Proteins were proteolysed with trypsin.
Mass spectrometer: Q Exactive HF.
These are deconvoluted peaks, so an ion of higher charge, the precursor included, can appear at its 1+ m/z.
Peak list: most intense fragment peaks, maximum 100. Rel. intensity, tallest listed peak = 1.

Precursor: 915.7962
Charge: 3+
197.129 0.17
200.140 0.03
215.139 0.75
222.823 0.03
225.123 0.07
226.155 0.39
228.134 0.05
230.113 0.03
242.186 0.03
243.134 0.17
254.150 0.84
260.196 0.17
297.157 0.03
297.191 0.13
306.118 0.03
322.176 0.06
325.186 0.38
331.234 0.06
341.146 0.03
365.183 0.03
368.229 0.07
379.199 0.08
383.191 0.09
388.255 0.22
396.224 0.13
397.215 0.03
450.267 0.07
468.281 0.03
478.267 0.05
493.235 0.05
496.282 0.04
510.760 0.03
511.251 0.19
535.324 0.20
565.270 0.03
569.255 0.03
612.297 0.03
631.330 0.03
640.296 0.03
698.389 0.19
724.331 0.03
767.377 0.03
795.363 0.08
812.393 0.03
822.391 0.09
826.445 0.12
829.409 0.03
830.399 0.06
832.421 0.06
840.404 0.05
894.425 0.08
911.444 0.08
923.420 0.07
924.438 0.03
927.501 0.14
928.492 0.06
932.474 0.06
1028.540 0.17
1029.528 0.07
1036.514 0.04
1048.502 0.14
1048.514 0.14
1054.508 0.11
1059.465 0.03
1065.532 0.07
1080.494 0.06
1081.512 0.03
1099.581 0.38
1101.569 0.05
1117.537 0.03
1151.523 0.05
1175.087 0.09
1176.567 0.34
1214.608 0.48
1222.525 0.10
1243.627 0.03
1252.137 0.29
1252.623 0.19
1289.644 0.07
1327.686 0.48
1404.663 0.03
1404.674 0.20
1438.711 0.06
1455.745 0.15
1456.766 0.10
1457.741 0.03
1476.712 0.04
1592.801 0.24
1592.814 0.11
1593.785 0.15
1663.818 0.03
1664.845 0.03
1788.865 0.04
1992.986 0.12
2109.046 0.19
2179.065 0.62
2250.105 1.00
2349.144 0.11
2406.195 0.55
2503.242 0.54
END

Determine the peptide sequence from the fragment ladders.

With m/z 915.7962 and charge 3+, the precursor has a neutral mass of 2744.367 Da.

y-ion ladder, read starting at the C-terminus, from H2O plus a proton (19.018):
y2 260.196: +241.178 = a gap consistent with K + L/I
y3 331.234: +71.038 = A
y4 388.255: +57.021 = G
y5 535.324: +147.069 = F
y6 698.389: +163.065 = Y
y7 826.445: +128.056 = Q
y8 927.501: +101.056 = T
y9 1028.540: +101.039 = T
y10 1099.581: +71.041 = A
y11 1214.608: +115.027 = D
y12 1327.686: +113.078 = L/I
y13 1455.745: +128.059 = Q
y14 1592.801: +137.056 = H
y15 1663.818: +71.017 = A
y? 1992.986: +329.168 = unidentified residues
y? 2179.065: +186.079 = a gap consistent with W, or A + D, or E + G
y? 2250.105: +71.040 = A
y? 2406.195: +156.090 = a gap consistent with R, or G + V
y? 2503.242: +97.047 = P
Taking the last y ion from MH+ leaves 242.13 = a gap consistent with E + L/I, or K + N

From the N-terminus, the b series, with one proton (1.007) as its origin:
b2 243.134: +242.127 = a gap consistent with E + L/I, or K + N
b4 397.215: +154.081 = a gap consistent with G + P
b5 496.282: +99.067 = V

Joining the ladders at b 397.215 and y 2406.195: 57.03 = G

The steps fix {242.127}PGVA{186.079}{329.168}AHQLDATTQYFGA{241.178}, where a mass stands for residues that they leave open. Read L as L or I.

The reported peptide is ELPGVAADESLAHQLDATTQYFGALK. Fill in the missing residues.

EL weighs 242.127, for the gap of 242.127.
AD weighs 186.064, for the gap of 186.079.
ESL weighs 329.159, for the gap of 329.168.
LK weighs 241.179, for the gap of 241.178.
Total: 2744.366 Da calculated, 2744.367 Da from the precursor.

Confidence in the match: high
Peak assignments: 260.196 (y(2)), 331.234 (y(3)), 388.255 (y(4)), 535.324 (y(5)), 698.389 (y(6)), 826.445 (y(7)), 927.501 (y(8)), 1028.540 (y(9)), 1099.581 (y(10)), 1214.608 (y(11)), 1327.686 (y(12)), 1455.745 (y(13)), 1592.801 (y(14)), 1663.818 (y(15)), 832.421 (y(15)²⁺), 932.474 (y(17)²⁺), 1992.986 (y(18)), 1054.508 (y(19)²⁺), 2179.065 (y(20)), 2250.105 (y(21)), 2349.144 (y(22)), 1175.087 (y(22)²⁺), 2406.195 (y(23)), 2503.242 (y(24)), 1252.137 (y(24)²⁺), 243.134 (b(2)), 397.215 (b(4)), 496.282 (b(5)), 242.186 (y(2)-H2O), 1438.711 (y(13)-NH3), 1081.512 (y(20)-NH3²⁺), 1243.627 (y(24)-NH3²⁺), 225.123 (b(2)-H2O), 322.176 (b(3)-H2O), 379.199 (b(4)-H2O), 478.267 (b(5)-H2O), 215.139 (a(2)), 468.281 (a(5)), 228.134 (int. GVA), 230.113 (int. TQ), 254.150 (int. PGV), 325.186 (int. PGVA), 396.224 (int. PGVAA), 511.251 (int. PGVAAD)